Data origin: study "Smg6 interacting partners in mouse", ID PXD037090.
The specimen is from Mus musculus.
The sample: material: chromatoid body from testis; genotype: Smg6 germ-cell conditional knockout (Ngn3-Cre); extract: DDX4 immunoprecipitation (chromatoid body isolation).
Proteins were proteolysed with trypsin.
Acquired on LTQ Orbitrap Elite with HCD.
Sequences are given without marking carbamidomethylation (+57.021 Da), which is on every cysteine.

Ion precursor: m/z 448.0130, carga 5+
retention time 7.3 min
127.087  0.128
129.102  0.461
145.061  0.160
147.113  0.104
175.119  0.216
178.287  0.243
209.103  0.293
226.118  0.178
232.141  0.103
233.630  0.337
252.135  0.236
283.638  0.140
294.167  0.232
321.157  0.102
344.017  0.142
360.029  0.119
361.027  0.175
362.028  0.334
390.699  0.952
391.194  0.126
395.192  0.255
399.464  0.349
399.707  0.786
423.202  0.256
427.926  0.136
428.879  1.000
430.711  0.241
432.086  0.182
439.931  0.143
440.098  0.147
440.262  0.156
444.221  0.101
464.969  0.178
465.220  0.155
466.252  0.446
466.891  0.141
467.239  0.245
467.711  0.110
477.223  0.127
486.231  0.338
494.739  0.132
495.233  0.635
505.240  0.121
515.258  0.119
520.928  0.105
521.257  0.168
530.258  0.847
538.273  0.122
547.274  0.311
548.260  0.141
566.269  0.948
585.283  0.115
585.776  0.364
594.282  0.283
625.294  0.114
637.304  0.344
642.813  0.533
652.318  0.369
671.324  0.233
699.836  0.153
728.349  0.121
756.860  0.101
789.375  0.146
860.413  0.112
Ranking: {"AHSAGAAASGGGGPQAQAHGEPHGR": "99%"}
Modified residues: none; Elemental formula: C90H138N36O32; Error: +0.4 ppm; Intensity explained: 60%; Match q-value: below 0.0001; From protein: 7SK snRNA methylphosphate capping enzyme (Mepce, Q8K3A9)
Fragment ions: internal SG 145.06; y(1) 175.12; b(2) 209.10; internal PQ 226.12; y(2) 232.14; y(4) 2+ 233.63; b(7) 2+ 283.64; y(7) 2+ 395.19; y(12) 3+ 428.88; y(8) 2+ 430.71; y(4) 466.25; y(14) 3+ 466.89; a(6) 467.24; b(13)-H2O 2+ 467.71; b(6)-H2O 477.22; y(9)-NH3 2+ 486.23; y(9) 2+ 494.74; b(6) 495.23; y(10)-H2O 2+ 521.26; y(10) 2+ 530.26; a(7) 538.27; b(7)-H2O 548.26; b(7) 566.27; y(11)-H2O 2+ 585.28; y(11)-NH3 2+ 585.78; y(11) 2+ 594.28; b(8) 637.30; y(12) 2+ 642.81; y(6) 652.32; y(13) 2+ 671.32; y(14) 2+ 699.84; y(15) 2+ 728.35; y(16) 2+ 756.86; y(7) 789.38; y(8) 860.41